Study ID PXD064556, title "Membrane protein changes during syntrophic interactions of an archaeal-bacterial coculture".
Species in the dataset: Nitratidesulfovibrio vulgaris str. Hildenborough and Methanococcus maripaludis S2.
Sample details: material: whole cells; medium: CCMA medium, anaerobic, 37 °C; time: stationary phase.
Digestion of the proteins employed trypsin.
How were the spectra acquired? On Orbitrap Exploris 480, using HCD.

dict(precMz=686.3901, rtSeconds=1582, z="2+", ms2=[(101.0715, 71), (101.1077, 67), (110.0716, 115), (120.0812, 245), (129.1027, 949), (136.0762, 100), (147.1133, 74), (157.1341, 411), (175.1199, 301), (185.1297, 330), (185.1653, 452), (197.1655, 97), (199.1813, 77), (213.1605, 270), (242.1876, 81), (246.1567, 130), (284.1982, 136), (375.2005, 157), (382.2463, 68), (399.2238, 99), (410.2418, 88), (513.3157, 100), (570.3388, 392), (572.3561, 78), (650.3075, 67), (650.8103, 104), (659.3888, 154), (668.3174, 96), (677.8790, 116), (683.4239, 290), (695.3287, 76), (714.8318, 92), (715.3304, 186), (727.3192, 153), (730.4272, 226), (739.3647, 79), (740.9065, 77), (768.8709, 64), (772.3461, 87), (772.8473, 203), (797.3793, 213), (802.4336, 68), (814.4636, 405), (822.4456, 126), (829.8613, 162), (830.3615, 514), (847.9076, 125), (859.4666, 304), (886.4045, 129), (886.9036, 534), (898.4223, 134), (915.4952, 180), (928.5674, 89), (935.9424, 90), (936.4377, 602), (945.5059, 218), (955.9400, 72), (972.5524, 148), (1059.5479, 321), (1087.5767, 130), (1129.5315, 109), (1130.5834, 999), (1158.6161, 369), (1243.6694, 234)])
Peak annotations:
mz,ion
101.07,imm. Q
101.11,a_1
175.12,y_1
242.19,b_2
399.22,y_7-NH3 2+
410.24,b_4-NH3
513.32,y_4
570.34,y_5
677.88,prec-NH3 2+
683.42,y_6
802.43,b_7
814.46,y_7
945.51,y_8
1059.55,y_9
1130.58,y_10
1243.67,y_11
Best hit: KIANMMLGPLQR (near certain)
Calculated monoisotopic mass: 1370.7526 Da
Bonds covered: 9 of 11
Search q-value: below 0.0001
Protein match: Aspartyl/glutamyl-tRNA(Asn/Gln) amidotransferase subunit B (gatB, Q72AV5)
Organism: Nitratidesulfovibrio vulgaris